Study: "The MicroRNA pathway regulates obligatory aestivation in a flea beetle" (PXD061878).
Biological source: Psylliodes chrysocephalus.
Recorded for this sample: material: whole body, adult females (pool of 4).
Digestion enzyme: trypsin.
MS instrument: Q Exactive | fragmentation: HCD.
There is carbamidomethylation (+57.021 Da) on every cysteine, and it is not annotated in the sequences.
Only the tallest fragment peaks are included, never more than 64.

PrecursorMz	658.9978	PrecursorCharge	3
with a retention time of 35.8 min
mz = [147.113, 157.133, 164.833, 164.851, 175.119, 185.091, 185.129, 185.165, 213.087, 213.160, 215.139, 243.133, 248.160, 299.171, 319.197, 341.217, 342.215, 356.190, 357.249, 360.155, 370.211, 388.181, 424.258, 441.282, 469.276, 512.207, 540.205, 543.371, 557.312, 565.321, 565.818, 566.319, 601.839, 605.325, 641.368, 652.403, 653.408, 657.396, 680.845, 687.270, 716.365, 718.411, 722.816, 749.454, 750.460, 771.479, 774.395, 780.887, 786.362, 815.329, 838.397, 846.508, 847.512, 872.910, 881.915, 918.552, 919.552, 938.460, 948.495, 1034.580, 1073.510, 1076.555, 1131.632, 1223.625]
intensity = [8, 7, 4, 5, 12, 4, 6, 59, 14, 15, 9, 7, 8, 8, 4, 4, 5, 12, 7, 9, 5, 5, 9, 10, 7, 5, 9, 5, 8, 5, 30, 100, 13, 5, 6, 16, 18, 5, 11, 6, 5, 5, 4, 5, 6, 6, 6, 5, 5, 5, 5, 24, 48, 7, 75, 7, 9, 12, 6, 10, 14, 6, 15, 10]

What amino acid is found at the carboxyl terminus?
Lysine (K)

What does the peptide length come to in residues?
Residue count: 18.

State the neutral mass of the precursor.
1973.972 Da, which is the difference m/z − 1.00728 multiplied by 3.

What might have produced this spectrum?
VISDEAHFQTELTNAATK (99%)

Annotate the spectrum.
{"881.915": "y16^2", "185.165": "a2", "213.160": "b2", "938.460": "y17^2", "680.845": "y12^2", "1223.625": "y11", "248.160": "y2", "147.113": "y1", "872.910": "y16-H2O^2", "1076.555": "y10", "948.495": "y9", "718.411": "y7", "780.887": "y14^2", "716.365": "y13^2", "605.325": "y6", "838.397": "y15^2", "319.197": "y3"}

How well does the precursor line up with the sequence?
Theoretical m/z = 658.9971, thus error = +1.1 ppm.